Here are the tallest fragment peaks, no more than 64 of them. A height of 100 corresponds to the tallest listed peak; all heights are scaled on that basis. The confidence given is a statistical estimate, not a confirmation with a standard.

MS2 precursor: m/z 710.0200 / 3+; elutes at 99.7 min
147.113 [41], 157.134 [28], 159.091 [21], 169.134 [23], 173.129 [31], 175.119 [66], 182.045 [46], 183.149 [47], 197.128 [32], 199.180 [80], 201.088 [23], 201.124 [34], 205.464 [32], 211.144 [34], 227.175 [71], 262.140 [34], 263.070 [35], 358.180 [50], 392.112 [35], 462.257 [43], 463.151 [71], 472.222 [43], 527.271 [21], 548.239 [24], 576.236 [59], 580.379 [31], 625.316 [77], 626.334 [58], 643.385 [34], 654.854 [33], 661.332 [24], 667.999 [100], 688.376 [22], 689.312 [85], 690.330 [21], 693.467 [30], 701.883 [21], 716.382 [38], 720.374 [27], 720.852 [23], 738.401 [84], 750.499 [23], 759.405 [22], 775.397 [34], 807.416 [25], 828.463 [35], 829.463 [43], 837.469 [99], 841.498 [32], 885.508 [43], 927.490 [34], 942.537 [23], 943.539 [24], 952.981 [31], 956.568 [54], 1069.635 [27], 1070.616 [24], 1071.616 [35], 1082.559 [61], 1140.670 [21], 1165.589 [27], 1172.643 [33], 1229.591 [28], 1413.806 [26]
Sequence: DM(ox)EALLPLM(ox)NMVIYSIDK [90%] or DM(ox)EALLPLMNM(ox)VIYSIDK [5%]
Molecular formula: C93H154N20O30S3 | Precursor error: +3.7 ppm | Organism: Homo sapiens | Observed mass: 2127.038 Da
Annotation for the first candidate: 147.113: y(1), 262.140: y(2), 263.070: b(2), 358.180: internal-PLM(ox), 392.112: b(3), 462.257: y(4), 463.151: b(4), 472.222: internal-PLM(ox)N, 548.239: a(5), 576.236: b(5), 625.316: y(5), 689.312: b(6), 720.374: y(12)++, 738.401: y(6), 837.469: y(7), 1082.559: y(9), 1165.589: y(10)-CH4SO, 1229.591: y(10)

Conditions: Sample organism: Homo sapiens. Experimental condition: material: anti-Flag immunoprecipitate from whole-cell lysate; extract: Flag affinity pull-down, SDS-PAGE gel bands. The protease used was trypsin. Spectra from Q Exactive HF, fragmentation method HCD.